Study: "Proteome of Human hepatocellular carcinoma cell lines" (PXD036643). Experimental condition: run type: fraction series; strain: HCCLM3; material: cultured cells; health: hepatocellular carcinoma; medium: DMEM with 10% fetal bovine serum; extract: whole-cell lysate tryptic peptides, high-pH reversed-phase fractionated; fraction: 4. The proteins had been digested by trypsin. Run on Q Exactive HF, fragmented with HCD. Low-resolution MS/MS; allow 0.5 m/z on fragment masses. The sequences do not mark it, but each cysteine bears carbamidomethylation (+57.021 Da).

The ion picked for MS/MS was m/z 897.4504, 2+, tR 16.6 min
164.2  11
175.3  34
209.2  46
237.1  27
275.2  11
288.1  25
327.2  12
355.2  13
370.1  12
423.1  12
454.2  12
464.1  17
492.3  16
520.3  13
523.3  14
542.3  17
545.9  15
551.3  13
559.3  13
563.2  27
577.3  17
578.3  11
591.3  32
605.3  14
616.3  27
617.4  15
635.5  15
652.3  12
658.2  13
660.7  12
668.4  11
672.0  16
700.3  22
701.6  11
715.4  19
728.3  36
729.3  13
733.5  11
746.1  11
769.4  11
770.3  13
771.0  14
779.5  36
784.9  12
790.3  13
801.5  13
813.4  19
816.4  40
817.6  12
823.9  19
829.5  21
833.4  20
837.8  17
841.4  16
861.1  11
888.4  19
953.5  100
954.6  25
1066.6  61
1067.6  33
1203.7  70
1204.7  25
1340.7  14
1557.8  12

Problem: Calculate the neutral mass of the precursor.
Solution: (m/z − 1.00728) × 2 = 1792.886 Da.

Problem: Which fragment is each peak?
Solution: 175.3 y(1) +R; 559.3 y(5); 616.3 y(6) +G; 715.4 y(7) +V; 816.4 y(8) +T; 953.5 y(9) +H; 1066.6 y(10) +L; 1203.7 y(11) +H; 1340.7 y(12) +H; 1557.8 y(14) +CG; 779.5 y(14)²⁺; 237.1 b(2) +HV; 454.2 b(4) +CG; 591.3 b(5) +H; 728.3 b(6) +H; 841.4 b(7) +L; 542.3 y(5)-NH3; 209.2 a(2); 563.2 a(5); 700.3 a(6); 813.4 a(7); 888.4 precursor-H2O²⁺; 729.3 b(6) 13C; 817.6 y(8) 13C; 954.6 y(9) 13C; 1067.6 y(10) 13C; 1204.7 y(11) 13C

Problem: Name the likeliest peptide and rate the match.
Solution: HVCGHHLHTVGGVVER [99%]